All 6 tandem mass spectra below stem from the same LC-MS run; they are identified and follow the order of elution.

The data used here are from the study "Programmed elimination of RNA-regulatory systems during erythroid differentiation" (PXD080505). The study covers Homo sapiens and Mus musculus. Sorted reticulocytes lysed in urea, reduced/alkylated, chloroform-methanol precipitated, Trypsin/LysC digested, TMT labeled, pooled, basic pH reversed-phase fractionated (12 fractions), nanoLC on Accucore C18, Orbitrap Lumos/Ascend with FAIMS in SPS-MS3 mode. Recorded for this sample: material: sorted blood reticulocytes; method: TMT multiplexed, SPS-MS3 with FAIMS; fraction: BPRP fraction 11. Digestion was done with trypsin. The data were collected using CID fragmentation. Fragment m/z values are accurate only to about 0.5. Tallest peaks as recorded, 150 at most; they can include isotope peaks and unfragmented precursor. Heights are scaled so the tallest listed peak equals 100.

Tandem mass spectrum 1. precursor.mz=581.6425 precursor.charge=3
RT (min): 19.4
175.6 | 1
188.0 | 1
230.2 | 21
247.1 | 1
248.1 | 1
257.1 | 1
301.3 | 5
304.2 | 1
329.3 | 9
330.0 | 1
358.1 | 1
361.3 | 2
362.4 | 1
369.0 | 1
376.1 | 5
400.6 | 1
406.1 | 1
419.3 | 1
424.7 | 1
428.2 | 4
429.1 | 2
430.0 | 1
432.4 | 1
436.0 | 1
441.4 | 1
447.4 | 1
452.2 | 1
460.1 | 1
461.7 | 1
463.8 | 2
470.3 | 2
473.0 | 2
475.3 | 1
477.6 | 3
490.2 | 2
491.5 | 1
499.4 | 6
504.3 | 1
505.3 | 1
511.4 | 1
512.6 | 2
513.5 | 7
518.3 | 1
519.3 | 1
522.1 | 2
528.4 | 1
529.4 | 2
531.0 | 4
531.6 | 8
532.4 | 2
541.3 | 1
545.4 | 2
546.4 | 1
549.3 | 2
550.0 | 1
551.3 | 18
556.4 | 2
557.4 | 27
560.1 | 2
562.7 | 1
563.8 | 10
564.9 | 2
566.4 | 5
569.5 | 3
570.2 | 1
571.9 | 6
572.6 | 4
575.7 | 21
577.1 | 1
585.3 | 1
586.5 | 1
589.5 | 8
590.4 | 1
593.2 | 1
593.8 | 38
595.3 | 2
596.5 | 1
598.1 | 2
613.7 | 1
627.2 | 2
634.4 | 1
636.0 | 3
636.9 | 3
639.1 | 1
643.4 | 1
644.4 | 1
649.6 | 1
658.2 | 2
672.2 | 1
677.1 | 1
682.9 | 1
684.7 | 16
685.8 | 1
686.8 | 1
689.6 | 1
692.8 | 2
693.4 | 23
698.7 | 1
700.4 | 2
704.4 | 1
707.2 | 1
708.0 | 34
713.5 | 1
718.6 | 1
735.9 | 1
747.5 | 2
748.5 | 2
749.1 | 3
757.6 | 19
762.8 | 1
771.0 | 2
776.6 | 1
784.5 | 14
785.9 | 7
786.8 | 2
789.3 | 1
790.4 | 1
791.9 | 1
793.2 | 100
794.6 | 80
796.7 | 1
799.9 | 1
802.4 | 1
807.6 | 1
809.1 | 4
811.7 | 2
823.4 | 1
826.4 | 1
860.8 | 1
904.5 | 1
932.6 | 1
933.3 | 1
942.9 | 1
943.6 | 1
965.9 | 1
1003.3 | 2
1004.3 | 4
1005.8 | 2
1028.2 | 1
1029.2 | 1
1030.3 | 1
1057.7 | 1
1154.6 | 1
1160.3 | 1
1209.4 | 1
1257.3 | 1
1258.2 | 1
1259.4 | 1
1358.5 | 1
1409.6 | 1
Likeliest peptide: (tmt)-VVESC(cam)QAEVNK(tmt) and a sodium ion in place of a proton (+21.982 Da), position not fixed by the fragments (confidence 0.90)
Fragment assignments:
ion	m/z
y(2)	490.2
y(3)	589.5
y(8)²⁺	593.8
y(9)²⁺	658.2
y(10)²⁺	708.0
b(1)	329.3
b(2)	428.2
b(3)	557.4
b(10)²⁺	684.7
a(1)	301.3
a(3)	529.4
parent-H2O³⁺	575.7
y(3)+i	590.4

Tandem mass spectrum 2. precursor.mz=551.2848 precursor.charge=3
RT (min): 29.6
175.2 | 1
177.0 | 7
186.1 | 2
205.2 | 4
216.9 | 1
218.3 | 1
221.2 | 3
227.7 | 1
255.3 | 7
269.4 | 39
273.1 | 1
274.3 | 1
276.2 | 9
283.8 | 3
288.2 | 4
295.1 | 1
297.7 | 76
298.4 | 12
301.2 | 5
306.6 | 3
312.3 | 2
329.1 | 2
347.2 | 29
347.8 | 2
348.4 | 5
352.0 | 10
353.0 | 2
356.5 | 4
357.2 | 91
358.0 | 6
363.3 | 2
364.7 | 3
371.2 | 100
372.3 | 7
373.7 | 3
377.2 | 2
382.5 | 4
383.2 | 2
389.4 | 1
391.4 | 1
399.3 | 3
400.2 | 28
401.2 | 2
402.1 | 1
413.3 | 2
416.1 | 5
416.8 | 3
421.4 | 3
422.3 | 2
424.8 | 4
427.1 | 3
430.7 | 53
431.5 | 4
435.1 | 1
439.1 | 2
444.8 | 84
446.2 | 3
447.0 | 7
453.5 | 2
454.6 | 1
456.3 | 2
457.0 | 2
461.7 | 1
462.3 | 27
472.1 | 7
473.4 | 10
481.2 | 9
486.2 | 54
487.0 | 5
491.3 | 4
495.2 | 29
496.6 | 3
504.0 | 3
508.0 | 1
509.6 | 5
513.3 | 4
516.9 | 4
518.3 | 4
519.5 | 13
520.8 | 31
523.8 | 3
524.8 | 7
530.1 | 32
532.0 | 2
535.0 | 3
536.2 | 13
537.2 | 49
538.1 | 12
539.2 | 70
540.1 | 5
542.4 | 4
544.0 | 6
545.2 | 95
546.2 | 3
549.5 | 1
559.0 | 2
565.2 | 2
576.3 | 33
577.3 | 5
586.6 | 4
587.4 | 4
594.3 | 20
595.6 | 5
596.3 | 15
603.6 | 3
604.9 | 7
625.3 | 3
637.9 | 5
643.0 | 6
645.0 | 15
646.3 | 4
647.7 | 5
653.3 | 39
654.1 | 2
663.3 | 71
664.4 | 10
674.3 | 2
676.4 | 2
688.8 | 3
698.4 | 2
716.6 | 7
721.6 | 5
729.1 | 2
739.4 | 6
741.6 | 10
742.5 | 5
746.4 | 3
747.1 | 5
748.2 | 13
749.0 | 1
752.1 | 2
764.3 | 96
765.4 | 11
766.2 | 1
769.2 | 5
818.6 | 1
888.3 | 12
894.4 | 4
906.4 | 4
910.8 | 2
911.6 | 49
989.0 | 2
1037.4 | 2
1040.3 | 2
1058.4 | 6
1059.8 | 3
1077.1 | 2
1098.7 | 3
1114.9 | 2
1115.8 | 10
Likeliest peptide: (tmt)-AVHGFFTSNN(deam)ATR (confidence 0.95)
Calculated mass: 1650.8317 Da
Fragment assignments:
ion	m/z
y(2)	276.2
y(3)	347.2
y(4)	462.3
y(5)	576.3
y(6)	663.3
y(7)	764.3
y(9)	1058.4
b(1)	301.2
b(2)	400.2
b(3)	537.2
b(3)²⁺	269.4
b(4)	594.3
b(4)²⁺	297.7
b(5)²⁺	371.2
b(6)²⁺	444.8
b(7)²⁺	495.2
b(8)²⁺	539.2
b(10)²⁺	653.3
b(11)²⁺	688.8
b(7)-H2O²⁺	486.2
parent-H2O³⁺	545.2
b(2)+i	401.2
b(3)+i	538.1
y(5)+i	577.3
y(6)+i	664.4
y(7)+i	765.4

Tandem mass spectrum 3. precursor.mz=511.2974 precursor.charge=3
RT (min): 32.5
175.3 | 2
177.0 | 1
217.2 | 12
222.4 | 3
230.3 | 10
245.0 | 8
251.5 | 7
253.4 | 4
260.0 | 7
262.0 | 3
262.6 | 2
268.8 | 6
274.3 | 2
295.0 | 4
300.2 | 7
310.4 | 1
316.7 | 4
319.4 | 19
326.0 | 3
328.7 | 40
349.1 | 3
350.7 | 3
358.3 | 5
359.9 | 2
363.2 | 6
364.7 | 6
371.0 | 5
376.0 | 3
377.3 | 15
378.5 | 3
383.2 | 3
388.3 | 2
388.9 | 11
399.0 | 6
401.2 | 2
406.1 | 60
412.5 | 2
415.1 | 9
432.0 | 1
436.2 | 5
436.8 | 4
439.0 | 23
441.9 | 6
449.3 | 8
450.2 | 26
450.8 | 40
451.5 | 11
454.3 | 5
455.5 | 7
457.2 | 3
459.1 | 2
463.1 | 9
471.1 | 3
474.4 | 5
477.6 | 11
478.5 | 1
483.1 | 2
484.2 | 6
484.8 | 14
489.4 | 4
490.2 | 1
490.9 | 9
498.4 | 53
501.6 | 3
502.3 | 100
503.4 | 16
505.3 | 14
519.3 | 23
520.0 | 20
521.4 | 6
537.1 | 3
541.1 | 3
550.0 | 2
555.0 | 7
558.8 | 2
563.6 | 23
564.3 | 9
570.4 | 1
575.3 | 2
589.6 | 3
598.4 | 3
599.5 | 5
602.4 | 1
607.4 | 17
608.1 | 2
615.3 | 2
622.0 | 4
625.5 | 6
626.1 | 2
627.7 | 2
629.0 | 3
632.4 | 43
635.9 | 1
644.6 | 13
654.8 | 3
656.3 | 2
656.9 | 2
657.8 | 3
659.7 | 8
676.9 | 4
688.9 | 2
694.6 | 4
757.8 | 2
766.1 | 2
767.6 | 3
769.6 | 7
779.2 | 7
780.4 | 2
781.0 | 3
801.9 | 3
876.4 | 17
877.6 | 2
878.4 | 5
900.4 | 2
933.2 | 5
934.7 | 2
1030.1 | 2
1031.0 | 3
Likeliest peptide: SGK(tmt)PGPFLLSGSR (confidence 0.99)
Calculated mass: 1530.8721 Da
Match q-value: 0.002
Fragment assignments:
ion	m/z
y(4)	406.1
y(5)	519.3
y(6)	632.4
y(6)²⁺	316.7
y(8)	876.4
y(8)²⁺	439.0
b(3)	502.3
b(5)²⁺	328.7
b(6)²⁺	377.3
b(7)²⁺	450.8
b(9)²⁺	563.6
b(10)²⁺	607.4
b(8)-H2O²⁺	498.4
parent-H2O³⁺	505.3
b(3)+i	503.4
y(8)+i	877.6

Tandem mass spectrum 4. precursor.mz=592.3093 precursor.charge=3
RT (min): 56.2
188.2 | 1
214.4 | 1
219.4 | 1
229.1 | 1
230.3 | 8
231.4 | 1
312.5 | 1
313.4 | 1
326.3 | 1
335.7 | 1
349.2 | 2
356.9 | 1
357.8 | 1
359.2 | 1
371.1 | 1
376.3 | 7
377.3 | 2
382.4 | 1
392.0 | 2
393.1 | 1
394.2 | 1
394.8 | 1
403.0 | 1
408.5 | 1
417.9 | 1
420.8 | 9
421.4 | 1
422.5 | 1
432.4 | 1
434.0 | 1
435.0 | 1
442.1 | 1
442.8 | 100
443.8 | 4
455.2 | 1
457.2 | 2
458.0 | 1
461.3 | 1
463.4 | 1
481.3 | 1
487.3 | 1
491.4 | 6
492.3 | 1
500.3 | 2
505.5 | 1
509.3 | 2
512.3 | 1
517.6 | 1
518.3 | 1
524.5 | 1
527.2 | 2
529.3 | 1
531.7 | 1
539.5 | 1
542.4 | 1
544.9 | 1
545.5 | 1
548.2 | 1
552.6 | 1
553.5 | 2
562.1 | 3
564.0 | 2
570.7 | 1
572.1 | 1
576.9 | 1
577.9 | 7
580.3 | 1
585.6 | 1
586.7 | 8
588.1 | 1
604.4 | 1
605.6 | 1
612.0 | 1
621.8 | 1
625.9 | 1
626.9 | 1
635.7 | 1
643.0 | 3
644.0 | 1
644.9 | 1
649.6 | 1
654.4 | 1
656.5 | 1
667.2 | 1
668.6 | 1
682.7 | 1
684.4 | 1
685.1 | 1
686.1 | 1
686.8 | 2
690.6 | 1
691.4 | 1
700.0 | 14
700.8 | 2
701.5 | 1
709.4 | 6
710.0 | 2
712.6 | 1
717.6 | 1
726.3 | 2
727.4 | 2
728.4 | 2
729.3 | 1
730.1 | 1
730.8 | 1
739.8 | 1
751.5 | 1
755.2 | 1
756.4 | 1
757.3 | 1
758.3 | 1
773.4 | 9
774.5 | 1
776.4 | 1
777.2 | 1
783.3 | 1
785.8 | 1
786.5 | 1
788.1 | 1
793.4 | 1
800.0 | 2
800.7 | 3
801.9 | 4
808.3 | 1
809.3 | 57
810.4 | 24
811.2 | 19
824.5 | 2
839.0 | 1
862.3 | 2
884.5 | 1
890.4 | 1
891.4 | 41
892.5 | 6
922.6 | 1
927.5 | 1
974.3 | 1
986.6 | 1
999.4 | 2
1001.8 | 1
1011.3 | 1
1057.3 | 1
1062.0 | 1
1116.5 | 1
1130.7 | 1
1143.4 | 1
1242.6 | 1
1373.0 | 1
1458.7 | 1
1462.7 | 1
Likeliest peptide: (tmt)-FNVWDTAGQEK(tmt), carrying a sodium ion in place of a proton (+21.982 Da) at an undetermined site (confidence 0.90)
Fragment assignments:
ion	m/z
y(1)	376.3
y(2)	527.2
y(6)²⁺	442.8
y(7)²⁺	500.3
y(9)²⁺	643.0
y(10)²⁺	700.0
b(1)	377.3
b(2)	491.4
b(5)	891.4
y(2)-H2O	509.3
a(1)	349.2
parent-H2O³⁺	586.7
b(2)+i	492.3
b(5)+i	892.5

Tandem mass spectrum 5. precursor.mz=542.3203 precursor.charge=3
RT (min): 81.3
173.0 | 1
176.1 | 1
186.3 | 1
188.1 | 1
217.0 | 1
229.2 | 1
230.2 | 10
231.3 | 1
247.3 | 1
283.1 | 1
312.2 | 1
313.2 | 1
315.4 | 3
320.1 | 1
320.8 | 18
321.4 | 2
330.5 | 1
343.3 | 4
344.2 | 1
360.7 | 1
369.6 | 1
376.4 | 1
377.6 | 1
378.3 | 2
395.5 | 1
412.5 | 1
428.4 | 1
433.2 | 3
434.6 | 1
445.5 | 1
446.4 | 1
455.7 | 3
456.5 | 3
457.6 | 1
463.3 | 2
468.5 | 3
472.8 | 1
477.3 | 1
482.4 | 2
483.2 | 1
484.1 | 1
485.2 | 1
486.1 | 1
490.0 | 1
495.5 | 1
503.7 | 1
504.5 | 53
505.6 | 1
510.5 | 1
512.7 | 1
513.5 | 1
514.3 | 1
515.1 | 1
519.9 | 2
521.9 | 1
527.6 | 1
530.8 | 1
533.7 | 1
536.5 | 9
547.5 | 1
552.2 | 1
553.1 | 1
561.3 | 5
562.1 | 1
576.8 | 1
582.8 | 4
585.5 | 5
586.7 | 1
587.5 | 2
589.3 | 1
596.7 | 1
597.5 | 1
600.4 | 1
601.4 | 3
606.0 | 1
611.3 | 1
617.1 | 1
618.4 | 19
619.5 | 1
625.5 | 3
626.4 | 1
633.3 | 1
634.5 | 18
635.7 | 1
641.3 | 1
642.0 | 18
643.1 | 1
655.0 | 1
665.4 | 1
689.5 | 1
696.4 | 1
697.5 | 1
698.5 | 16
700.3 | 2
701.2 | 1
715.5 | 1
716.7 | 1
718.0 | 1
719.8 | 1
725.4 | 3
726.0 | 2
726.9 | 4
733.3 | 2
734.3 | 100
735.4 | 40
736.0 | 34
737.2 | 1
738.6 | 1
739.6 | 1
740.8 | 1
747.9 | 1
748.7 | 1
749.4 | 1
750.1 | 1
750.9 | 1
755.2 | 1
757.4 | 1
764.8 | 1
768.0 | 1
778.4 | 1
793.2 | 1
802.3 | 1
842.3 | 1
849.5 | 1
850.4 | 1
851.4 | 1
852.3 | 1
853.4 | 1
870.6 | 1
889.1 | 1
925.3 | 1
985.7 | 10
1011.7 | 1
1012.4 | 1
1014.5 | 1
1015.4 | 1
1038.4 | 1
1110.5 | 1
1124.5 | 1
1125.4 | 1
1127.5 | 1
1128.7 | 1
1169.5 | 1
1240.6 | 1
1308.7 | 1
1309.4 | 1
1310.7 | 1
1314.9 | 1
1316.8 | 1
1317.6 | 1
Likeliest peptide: (tmt)-LLMLGLDNAGK(tmt) plus a sodium ion in place of a proton (+21.982 Da), site not determined (confidence 0.90)
Fragment assignments:
ion	m/z
y(2)	433.2
y(4)	618.4
y(7)²⁺	463.3
y(8)²⁺	519.9
y(9)²⁺	585.5
y(10)²⁺	642.0
b(1)	343.3
b(2)	456.5
b(3)	587.5
b(4)	700.3
b(8)²⁺	561.3
b(10)²⁺	625.5
y(4)-NH3	601.4
a(1)	315.4
y(3) or b(7)²⁺	504.5
parent-H2O³⁺	536.5
b(2)+i	457.6
y(4)+i	619.5
b(4)+i	701.2

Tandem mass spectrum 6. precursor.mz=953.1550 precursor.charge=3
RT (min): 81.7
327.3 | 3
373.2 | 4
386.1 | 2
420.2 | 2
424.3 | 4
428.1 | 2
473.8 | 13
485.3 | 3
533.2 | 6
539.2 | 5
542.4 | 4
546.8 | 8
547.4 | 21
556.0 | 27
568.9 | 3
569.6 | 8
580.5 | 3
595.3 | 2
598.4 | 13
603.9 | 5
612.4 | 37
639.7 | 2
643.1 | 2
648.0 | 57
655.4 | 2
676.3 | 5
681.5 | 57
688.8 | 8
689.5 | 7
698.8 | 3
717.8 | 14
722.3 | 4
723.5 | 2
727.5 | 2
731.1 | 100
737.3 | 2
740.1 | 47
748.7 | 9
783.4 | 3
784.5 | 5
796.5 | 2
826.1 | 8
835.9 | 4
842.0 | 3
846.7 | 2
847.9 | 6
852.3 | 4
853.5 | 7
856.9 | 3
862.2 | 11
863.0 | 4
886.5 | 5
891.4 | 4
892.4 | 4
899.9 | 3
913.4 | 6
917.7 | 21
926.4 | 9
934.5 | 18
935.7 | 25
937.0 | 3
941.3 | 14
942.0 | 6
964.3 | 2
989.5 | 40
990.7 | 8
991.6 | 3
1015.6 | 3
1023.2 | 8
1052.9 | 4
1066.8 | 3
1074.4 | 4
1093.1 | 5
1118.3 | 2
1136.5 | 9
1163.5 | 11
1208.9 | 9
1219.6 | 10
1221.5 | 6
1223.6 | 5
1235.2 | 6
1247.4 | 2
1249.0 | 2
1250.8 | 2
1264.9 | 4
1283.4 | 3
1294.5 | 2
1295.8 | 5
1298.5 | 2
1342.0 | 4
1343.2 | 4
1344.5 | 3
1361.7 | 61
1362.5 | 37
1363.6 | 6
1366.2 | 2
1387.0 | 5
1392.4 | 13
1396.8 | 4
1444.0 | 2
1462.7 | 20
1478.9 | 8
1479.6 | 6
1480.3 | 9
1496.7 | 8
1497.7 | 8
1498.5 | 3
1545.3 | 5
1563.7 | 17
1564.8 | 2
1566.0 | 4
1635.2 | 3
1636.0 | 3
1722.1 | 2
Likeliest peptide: (tmt)-GHN(deam)GWVTQIATTPQFPDMILSASR (confidence 0.98)
Calculated mass: 2856.4432 Da
Fragment assignments:
ion	m/z
y(4)	420.2
y(5)	533.2
y(9)	989.5
y(10)	1136.5
y(12)	1361.7
y(12)²⁺	681.5
y(13)	1462.7
y(14)	1563.7
b(2)	424.3
b(3)	539.2
b(8)²⁺	556.0
b(9)	1223.6
b(9)²⁺	612.4
b(10)	1294.5
b(10)²⁺	648.0
b(12)	1496.7
b(12)²⁺	748.7
b(19)²⁺	1163.5
b(20)²⁺	1219.6
b(8)-H2O²⁺	546.8
b(12)-H2O²⁺	740.1
b(15)-NH3²⁺ or b(15)-H2O²⁺	926.4
y(9)+i	990.7
y(12)+i	1362.5
b(12)+i	1497.7
y(14)+i	1564.8